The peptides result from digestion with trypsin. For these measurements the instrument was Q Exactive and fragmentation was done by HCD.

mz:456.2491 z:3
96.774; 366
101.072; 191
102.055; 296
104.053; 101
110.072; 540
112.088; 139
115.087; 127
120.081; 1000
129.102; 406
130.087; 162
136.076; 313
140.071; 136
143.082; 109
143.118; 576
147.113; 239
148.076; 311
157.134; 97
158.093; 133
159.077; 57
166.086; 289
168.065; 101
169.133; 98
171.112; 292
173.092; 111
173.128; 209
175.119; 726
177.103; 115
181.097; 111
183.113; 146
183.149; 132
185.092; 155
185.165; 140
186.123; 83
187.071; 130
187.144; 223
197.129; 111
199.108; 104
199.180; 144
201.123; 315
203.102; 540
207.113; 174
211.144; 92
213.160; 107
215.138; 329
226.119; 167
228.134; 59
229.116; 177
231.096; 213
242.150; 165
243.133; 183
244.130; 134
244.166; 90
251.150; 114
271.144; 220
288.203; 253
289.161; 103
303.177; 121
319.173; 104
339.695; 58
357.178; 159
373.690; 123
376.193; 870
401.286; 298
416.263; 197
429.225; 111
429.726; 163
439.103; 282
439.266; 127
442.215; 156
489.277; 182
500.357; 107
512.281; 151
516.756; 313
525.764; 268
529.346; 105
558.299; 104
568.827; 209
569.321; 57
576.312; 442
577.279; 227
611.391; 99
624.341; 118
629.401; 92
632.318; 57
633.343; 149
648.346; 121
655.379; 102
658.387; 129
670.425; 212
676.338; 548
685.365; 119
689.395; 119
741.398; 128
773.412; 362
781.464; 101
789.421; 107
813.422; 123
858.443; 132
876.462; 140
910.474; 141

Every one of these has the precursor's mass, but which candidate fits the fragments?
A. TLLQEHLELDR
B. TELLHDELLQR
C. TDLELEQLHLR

B
Match counts for b and y ions: 3 for A, 11 for B and 3 for C.

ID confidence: 0.99
What each peak is: 101.07 immonium Q; 102.06 immonium E; 110.07 immonium H; 112.09 immonium R-NH3; 158.09 y1-NH3; 175.12 y1; 203.10 a2; 231.10 b2; 303.18 y2; 416.26 y3; 512.28 y8²⁺; 529.35 y4; 568.83 y9²⁺; 576.31 b5-H2O; 624.34 y10-H2O²⁺; 633.34 y10²⁺; 658.39 y5; 773.41 y6; 910.47 y7